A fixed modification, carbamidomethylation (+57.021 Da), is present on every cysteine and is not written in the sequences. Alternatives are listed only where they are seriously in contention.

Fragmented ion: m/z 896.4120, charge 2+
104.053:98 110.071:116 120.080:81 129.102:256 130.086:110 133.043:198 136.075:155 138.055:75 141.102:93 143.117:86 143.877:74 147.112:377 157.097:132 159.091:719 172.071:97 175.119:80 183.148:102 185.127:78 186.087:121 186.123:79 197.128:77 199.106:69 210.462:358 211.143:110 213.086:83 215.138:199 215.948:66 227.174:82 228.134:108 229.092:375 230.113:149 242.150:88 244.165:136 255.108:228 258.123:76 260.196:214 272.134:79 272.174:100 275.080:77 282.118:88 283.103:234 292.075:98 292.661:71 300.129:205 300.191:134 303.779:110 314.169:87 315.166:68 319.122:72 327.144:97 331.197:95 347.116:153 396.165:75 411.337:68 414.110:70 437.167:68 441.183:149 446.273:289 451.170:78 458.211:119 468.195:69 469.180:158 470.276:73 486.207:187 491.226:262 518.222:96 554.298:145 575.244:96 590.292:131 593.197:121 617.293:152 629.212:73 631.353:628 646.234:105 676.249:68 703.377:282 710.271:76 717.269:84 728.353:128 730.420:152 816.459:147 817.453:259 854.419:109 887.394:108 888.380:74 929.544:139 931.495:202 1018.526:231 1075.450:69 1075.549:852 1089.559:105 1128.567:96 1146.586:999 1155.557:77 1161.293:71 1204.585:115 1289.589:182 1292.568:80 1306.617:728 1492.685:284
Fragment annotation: 129.102 y1-H2O+ | 130.086 y1-NH3+ | 133.043 immonium C(cam) | 147.112 y1+ | 157.097 int VG | 159.091 immonium W | 172.071 b2+ | 186.087 int GQ | 229.092 b3+ | 258.123 int AW | 260.196 y2+ | 272.134 a4+ | 282.118 b4-H2O+ | 283.103 b4-NH3+ | 300.129 b4+ | 319.122 int WC-CO | 347.116 int WC | 446.273 y3+ | 458.211 a5+ | 468.195 b5-H2O+ | 469.180 b5-NH3+ | 486.207 b5+ | 629.212 b6-NH3+ | 631.353 y5+ | 646.234 b6+ | 717.269 b7+ | 730.420 y6+ | 817.453 y7+ | 931.495 y8+ | 1018.526 y9+ | 1075.549 y10+ | 1128.567 y11-H2O+ | 1146.586 y11+ | 1289.589 y12-NH3+ | 1306.617 y12+ | 1492.685 y13+
Candidates, best first:
1. GNGAWCAGSNSVGQWIK [0.99]
Precursor mass error: -3.6 ppm
Bond coverage: 14 of 16
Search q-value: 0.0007
Protein match: Metalloendopeptidase (LOC116305174, A0A6P8IUE1)
Position in protein: 313-329

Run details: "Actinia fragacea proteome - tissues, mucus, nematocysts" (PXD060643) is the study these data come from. Organism: Actinia fragacea. Sample details: extract: SDT buffer protein extract, trypsin digest. Peptides were generated by digestion with trypsin. Precursors were fragmented using HCD; instrument: Q Exactive HF.